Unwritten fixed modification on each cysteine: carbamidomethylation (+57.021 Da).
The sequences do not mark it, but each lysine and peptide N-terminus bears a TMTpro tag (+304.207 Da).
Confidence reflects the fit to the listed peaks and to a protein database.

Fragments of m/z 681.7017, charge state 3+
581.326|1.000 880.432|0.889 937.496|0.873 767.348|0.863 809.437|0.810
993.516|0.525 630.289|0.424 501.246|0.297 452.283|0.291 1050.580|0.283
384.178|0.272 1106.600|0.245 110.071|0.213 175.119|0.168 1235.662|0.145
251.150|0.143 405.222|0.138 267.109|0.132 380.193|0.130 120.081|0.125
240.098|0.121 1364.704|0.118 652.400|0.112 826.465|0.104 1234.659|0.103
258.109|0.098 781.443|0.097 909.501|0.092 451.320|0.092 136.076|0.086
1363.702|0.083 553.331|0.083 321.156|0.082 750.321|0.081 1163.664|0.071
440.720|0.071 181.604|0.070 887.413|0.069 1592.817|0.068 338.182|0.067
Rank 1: FEVEQLILHEYYR
P(correct): 0.99
Next best: none in contention
Mods: only the fixed ones
Formula: C90[13C]7H144N20[15N]2O26
Precursor mass error: +1.7 ppm
Intensity explained: 94%
Backbone bonds with an ion: 12 of 12
Taxon: Mus musculus
Ion assignments: 110.07 immonium H, 120.08 immonium F, 136.08 immonium Y, 175.12 y1, 240.10 int. EQ-18, 251.15 int. LH, 258.11 int. EQ, 267.11 int. HE, 321.16 y2-17, 338.18 y2, 380.19 int. LHE, 384.18 y5(2+), 440.72 y6(2+), 452.28 b1, 501.25 y3, 553.33 a2, 581.33 b2, 630.29 y4, 652.40 a3, 750.32 y5-17, 767.35 y5, 781.44 a4, 809.44 b4, 880.43 y6, 909.50 a5, 937.50 b5, 993.52 y7, 1050.58 b6, 1106.60 y8, 1163.66 b7, 1234.66 y9, 1235.66 y9 isotope, 1363.70 y10, 1364.70 y10 isotope

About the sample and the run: The analysed material came from Mus musculus. Conditions of this sample: multiplex: pooled TMTpro-16plex channels of mixed experimental conditions. Peptides were produced with trypsin as the protease. Fragmentation by HCD; spectra measured on Orbitrap Eclipse.